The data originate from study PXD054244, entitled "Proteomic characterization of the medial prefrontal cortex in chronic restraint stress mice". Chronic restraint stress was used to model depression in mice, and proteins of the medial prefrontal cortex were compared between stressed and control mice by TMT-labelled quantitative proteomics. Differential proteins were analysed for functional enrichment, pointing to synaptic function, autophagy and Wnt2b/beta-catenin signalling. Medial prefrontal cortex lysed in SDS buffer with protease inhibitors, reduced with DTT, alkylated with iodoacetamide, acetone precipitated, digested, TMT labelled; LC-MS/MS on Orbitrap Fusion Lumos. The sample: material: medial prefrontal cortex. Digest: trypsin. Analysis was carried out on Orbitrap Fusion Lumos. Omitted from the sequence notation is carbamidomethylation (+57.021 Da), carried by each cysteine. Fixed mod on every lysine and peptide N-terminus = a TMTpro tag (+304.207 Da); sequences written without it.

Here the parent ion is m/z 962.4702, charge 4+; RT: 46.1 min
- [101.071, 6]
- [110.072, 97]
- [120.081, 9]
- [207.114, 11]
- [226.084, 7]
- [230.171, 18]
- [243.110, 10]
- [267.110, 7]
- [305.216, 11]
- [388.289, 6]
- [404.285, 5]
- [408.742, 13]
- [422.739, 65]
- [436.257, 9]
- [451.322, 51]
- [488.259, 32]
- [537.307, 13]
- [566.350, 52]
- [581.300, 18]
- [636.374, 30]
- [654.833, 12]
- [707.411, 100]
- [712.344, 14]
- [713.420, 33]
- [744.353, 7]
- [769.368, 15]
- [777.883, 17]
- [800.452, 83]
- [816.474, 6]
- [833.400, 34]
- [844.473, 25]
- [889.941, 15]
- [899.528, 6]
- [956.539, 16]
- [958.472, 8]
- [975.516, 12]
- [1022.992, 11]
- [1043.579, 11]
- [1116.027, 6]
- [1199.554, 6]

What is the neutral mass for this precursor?
First m/z − 1.00728, then × 4: 3845.852 Da.

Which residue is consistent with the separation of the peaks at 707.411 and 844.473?
The two peaks differ by 137.062; this matches histidine (H), residue mass 137.059.

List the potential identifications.
MTVAHMWFDNQIHEADTTENQSGVSFDK
Chance of being right: 99%

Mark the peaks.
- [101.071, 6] [immonium Q]
- [110.072, 97] [immonium H]
- [120.081, 9] [immonium F]
- [207.114, 11] [unknown]
- [226.084, 7] [unknown]
- [230.171, 18] [unknown]
- [243.110, 10] [int NQ]
- [267.110, 7] [int HE]
- [305.216, 11] [intact tag]
- [388.289, 6] [unknown]
- [404.285, 5] [unknown]
- [408.742, 13] [unknown]
- [422.739, 65] [b5++]
- [436.257, 9] [b1+]
- [451.322, 51] [y1+]
- [488.259, 32] [b6++]
- [537.307, 13] [b2+]
- [566.350, 52] [y2+]
- [581.300, 18] [b7++]
- [636.374, 30] [b3+]
- [654.833, 12] [b8++]
- [707.411, 100] [b4+]
- [712.344, 14] [b9++]
- [713.420, 33] [y3+]
- [744.353, 7] [b16+++]
- [769.368, 15] [b10++]
- [777.883, 17] [unknown]
- [800.452, 83] [y4+]
- [816.474, 6] [a5+]
- [833.400, 34] [b11++]
- [844.473, 25] [b5+]
- [889.941, 15] [b12++]
- [899.528, 6] [y5+]
- [956.539, 16] [y6+]
- [958.472, 8] [b13++]
- [975.516, 12] [b6+]
- [1022.992, 11] [b14++]
- [1043.579, 11] [y7+]
- [1116.027, 6] [b16++]
- [1199.554, 6] [unknown]